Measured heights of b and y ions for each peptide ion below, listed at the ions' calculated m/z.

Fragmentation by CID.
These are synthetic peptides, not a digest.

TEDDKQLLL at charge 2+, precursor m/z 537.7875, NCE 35
(231.0975 | 135) (b2)
(245.1860 | 115) (y2)
(295.1268 | 1) (b5(2+))
(346.1245 | 29) (b3)
(358.2700 | 13) (y3)
(359.1561 | 14) (b6(2+))
(365.2289 | 1) (y6(2+))
(415.6982 | 132) (b7(2+))
(422.7424 | 6) (y7(2+))
(461.1514 | 49) (b4)
(472.2402 | 1000) (b8(2+))
(486.3286 | 19) (y4)
(487.2637 | 8) (y8(2+))
(589.2464 | 31) (b5)
(614.4236 | 22) (y5)
(717.3050 | 48) (b6)
(729.4505 | 36) (y6)
(830.3890 | 434) (b7)
(844.4775 | 357) (y7)
(943.4731 | 246) (b8)
(973.5201 | 3) (y8)

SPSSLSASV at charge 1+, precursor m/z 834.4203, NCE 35
(272.1241 | 89) (b3)
(276.1554 | 10) (y3)
(359.1561 | 134) (b4)
(363.1874 | 28) (y4)
(472.2402 | 726) (b5)
(476.2715 | 112) (y5)
(559.2722 | 359) (b6)
(563.3035 | 91) (y6)
(630.3093 | 1000) (b7)
(650.3356 | 112) (y7)
(717.3414 | 773) (b8)
(747.3883 | 221) (y8)

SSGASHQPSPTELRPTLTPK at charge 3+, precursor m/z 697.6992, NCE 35
(232.0928 | 5) (b3)
(244.1656 | 88) (y2)
(264.1141 | 1) (b6(2+))
(280.1761 | 2) (y5(2+))
(303.1299 | 13) (b4)
(328.1433 | 14) (b7(2+))
(345.2133 | 20) (y3)
(390.1619 | 22) (b5)
(420.1858 | 18) (b9(2+))
(458.2973 | 8) (y4)
(463.2951 | 183) (y8(2+))
(468.7121 | 6) (b10(2+))
(519.2360 | 18) (b11(2+))
(527.2208 | 122) (b6)
(559.3450 | 13) (y5)
(578.3402 | 16) (y10(2+))
(583.7573 | 33) (b12(2+))
(626.8666 | 168) (y11(2+))
(655.2794 | 445) (b7)
(656.3978 | 217) (y6)
(670.3826 | 119) (y12(2+))
(718.9090 | 1000) (y13(2+))
(752.3322 | 20) (b8)
(766.8762 | 46) (b15(2+))
(782.9383 | 66) (y14(2+))
(812.4988 | 25) (y7)
(817.4001 | 20) (b16(2+))
(839.3642 | 53) (b9)
(851.4678 | 234) (y15(2+))
(873.9421 | 32) (b17(2+))
(894.9838 | 144) (y16(2+))
(924.4659 | 501) (b18(2+))
(925.5829 | 161) (y8)
(936.4170 | 8) (b10)
(959.0131 | 26) (y18(2+))
(972.9923 | 20) (b19(2+))
(1037.4647 | 12) (b11)
(1054.6255 | 7) (y9)
(1155.6732 | 5) (y10)
(1166.5072 | 64) (b12)
(1252.7260 | 15) (y11)
(1279.5913 | 5) (b13)
(1436.8108 | 29) (y13)

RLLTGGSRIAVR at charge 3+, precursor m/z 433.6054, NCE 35
(173.1159 | 4) (y3(2+))
(175.1190 | 550) (y1)
(192.1419 | 1) (b3(2+))
(229.6579 | 38) (y4(2+))
(270.1924 | 72) (b2)
(271.1765 | 9) (b5(2+))
(274.1874 | 119) (y2)
(299.6872 | 167) (b6(2+))
(307.7085 | 44) (y5(2+))
(343.2032 | 66) (b7(2+))
(345.2245 | 552) (y3)
(351.2245 | 47) (y6(2+))
(379.7352 | 40) (y7(2+))
(383.2765 | 209) (b3)
(408.2459 | 229) (y8(2+))
(421.2538 | 402) (b8(2+))
(458.3085 | 844) (y4)
(458.7698 | 844) (y9(2+))
(477.7958 | 132) (b9(2+))
(484.3242 | 148) (b4)
(513.3143 | 650) (b10(2+))
(515.3118 | 638) (y10(2+))
(541.3456 | 186) (b5)
(562.8486 | 1000) (b11(2+))
(571.8538 | 977) (y11(2+))
(598.3671 | 257) (b6)
(614.4097 | 7) (y5)
(685.3992 | 129) (b7)
(701.4417 | 1) (y6)
(758.4631 | 4) (y7)
(815.4846 | 7) (y8)
(841.5002 | 2) (b8)
(916.5323 | 9) (y9)
(954.5844 | 1) (b9)
(1025.6215 | 13) (b10)
(1029.6163 | 1) (y10)
(1124.6898 | 1) (b11)

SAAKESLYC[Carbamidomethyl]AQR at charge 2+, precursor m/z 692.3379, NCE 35
(230.1135 | 18) (b3)
(287.6452 | 3) (b6(2+))
(303.1775 | 29) (y2)
(344.1872 | 2) (b7(2+))
(358.2085 | 59) (b4)
(374.2146 | 64) (y3)
(449.2160 | 1) (y7(2+))
(487.2511 | 255) (b5)
(513.7373 | 3) (y8(2+))
(534.2453 | 270) (y4)
(541.2527 | 4) (b10(2+))
(574.2831 | 74) (b6)
(577.7848 | 434) (y9(2+))
(605.2820 | 31) (b11(2+))
(613.3033 | 424) (y10(2+))
(648.8219 | 30) (y11(2+))
(687.3672 | 3) (b7)
(697.3086 | 254) (y5)
(810.3927 | 245) (y6)
(850.4305 | 88) (b8)
(897.4247 | 1000) (y7)
(1010.4612 | 42) (b9)
(1026.4673 | 899) (y8)
(1081.4983 | 29) (b10)
(1154.5623 | 66) (y9)
(1209.5569 | 41) (b11)
(1225.5994 | 21) (y10)
(1296.6365 | 1) (y11)